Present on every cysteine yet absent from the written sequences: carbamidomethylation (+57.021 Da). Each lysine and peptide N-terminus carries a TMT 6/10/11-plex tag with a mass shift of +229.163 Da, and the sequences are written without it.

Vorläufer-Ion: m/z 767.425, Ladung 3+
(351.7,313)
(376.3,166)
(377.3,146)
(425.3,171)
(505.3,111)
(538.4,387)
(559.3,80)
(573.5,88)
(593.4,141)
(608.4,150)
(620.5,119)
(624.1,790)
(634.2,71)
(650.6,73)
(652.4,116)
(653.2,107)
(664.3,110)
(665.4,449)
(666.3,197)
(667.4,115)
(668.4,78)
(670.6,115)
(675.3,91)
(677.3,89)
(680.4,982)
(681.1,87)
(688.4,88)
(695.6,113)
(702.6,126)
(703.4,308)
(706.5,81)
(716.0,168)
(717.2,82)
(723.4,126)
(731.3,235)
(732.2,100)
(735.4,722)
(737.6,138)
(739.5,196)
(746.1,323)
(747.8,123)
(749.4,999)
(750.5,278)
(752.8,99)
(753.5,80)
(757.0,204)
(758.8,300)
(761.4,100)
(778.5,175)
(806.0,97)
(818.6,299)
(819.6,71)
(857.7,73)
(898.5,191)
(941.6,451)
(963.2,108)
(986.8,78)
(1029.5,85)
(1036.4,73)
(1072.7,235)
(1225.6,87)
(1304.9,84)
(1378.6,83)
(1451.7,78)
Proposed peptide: KDFPEGNIYLCEK
Estimated probability: 99%
Modified residues: only the fixed ones
Molecular formula: C96[13C]12H169N20[15N]3O29S
Calculated mass: 2299.2491 Da
Intensity explained: 42%
Backbone bonds with an ion: 10 of 12
Protein match: Lipid droplet-associated hydrolase (Ldah, Q8BVA5)
Protein positions: 285-297
Species: Mus musculus
Peak annotations: 351.7 b2++ | 376.3 y1 | 425.3 b3++ | 505.3 y2 | 538.4 b5++ | 559.3 a1 | 624.1 b7++ | 665.4 y3 | 666.3 y3 isotope | 680.4 b8++ | 702.6 b2 | 778.5 y4 | 818.6 b10++ | 857.7 y12++ | 898.5 b11++ | 941.6 y5 | 963.2 b12++ | 1225.6 y8 | 1451.7 y10

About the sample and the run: In terms of species, the sample is from Mus musculus. Sample details: strain: NIH3T3; material: cell lysate; extract: biotinylated 20(S)-hydroxycholesterol probe pulldown; method: TMT6plex labelling, real-time search. Enzyme: trypsin. The fragmentation method was CID. Expect fragment mass errors of up to 0.5 m/z.